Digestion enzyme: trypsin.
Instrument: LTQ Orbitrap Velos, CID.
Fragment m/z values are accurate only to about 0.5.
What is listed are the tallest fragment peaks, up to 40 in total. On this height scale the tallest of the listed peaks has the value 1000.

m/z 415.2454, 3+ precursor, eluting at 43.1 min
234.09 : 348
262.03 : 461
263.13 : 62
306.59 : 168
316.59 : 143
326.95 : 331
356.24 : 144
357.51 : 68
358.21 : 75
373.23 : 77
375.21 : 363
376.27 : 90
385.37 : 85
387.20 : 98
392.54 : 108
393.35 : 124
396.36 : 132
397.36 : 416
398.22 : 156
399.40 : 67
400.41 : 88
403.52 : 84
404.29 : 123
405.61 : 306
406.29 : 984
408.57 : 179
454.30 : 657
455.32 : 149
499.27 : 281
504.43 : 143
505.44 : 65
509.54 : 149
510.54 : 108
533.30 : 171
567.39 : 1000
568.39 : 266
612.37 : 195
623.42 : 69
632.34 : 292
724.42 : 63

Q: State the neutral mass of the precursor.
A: That works out to 1242.714 Da: (m/z − 1.00728) × 3.

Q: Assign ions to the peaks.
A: [(234.09, "y2 +SK"), (404.29, "y4 +GL"), (533.30, "y5 +E"), (632.34, "y6 +V"), (316.59, "y6²⁺"), (373.23, "y7²⁺ +I"), (499.27, "b5"), (612.37, "b6 +I"), (306.59, "b6²⁺"), (356.24, "b7²⁺ +V"), (387.20, "y4-NH3")]

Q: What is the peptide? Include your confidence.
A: KAAEVIVEGLSK
How sure: almost certain, 99%
Could also be: none close

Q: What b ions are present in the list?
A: b5, b6 and b7.

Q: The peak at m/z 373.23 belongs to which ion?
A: The identity of the m/z 373.23 peak is y7²⁺: the last 7 residues (IVEGLSK), charge 2+.

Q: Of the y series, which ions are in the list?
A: y2, y4, y5, y6 and y7.

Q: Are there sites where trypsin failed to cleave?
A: 1 missed, following K1.